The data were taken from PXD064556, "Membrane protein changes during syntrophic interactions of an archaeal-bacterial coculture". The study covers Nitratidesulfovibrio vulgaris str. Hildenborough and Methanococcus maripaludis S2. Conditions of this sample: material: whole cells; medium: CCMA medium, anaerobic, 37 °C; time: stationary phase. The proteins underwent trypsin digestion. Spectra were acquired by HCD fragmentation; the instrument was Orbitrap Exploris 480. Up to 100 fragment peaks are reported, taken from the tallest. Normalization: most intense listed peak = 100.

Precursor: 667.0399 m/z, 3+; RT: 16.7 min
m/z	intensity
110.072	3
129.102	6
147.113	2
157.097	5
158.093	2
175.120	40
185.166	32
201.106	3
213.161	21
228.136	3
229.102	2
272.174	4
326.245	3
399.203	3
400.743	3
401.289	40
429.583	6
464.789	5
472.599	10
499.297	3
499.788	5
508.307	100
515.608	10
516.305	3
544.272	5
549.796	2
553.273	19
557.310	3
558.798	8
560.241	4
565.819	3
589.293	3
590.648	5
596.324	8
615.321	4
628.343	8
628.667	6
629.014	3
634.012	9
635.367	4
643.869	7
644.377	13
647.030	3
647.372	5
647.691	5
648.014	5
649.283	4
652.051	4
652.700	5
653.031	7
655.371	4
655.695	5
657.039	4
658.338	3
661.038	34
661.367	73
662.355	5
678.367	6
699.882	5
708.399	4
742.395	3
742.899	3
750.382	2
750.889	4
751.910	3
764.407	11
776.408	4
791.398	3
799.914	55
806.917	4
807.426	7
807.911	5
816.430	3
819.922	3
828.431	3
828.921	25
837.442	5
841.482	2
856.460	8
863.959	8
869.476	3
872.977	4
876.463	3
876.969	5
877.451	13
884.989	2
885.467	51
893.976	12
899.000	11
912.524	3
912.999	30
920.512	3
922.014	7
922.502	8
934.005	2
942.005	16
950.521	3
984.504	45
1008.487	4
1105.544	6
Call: VLLEEERDSKRQDLLR
Est. probability: 0.99
Alternative assignments: none close
Formula: C84H147N27O29
Calculated monoisotopic mass: 1998.0858 Da
Error: +6.0 ppm
Bonds covered: 14 of 15
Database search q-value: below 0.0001
From protein: Small ribosomal subunit protein bS1 (rpsA, Q726F8)
Residues whose order the peaks leave open: none
Annotation:
158.093,y1-NH3
175.120,y1
185.166,a2
213.161,b2
326.245,b3
400.743,y6++
401.289,y3
464.789,y7++
499.788,y8-NH3++
508.307,y8++
557.310,y9-NH3++
565.819,y9++
596.324,y14+++
634.012,y15+++
643.869,y10++
644.377,y5
661.038,precursor-H2O+++
661.367,precursor-NH3+++
678.367,b11++
699.882,y11-NH3++
708.399,y11++
742.395,b12++
742.899,b12++ M+1
764.407,y12-NH3++
791.398,b13-NH3++
799.914,b13++
828.431,y13-H2O++
828.921,y13-NH3++
837.442,y13++
841.482,a7
856.460,b14++
869.476,b7
885.467,y14-NH3++
893.976,y14++
912.999,b15++
942.005,y15-NH3++
950.521,y15++
984.504,b8